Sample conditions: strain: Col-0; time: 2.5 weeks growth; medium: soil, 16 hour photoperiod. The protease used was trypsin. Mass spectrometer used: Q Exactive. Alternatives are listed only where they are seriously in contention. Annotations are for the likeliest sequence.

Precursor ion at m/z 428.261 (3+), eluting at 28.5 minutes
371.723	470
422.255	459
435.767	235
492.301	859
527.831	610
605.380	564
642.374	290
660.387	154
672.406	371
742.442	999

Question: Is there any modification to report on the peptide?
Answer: No, nothing to report.

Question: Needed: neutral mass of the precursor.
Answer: The value is 1281.761 Da, the product of (m/z − 1.00728) and 3.

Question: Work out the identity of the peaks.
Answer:
492.30: y(4)
605.38: y(5)
742.44: y(6)
371.72: y(6)²⁺
435.77: y(7)²⁺
527.83: y(9)²⁺
660.39: b(6)-H2O
422.26: prec-H2O³⁺

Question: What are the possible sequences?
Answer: EVALKHLAFVR
Probability: 99%

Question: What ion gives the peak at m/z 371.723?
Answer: The peak at m/z 371.723 is the ion y(6)²⁺, which here means the last 6 residues (HLAFVR), charge 2+.

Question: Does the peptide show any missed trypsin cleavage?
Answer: 1 skipped, after K5.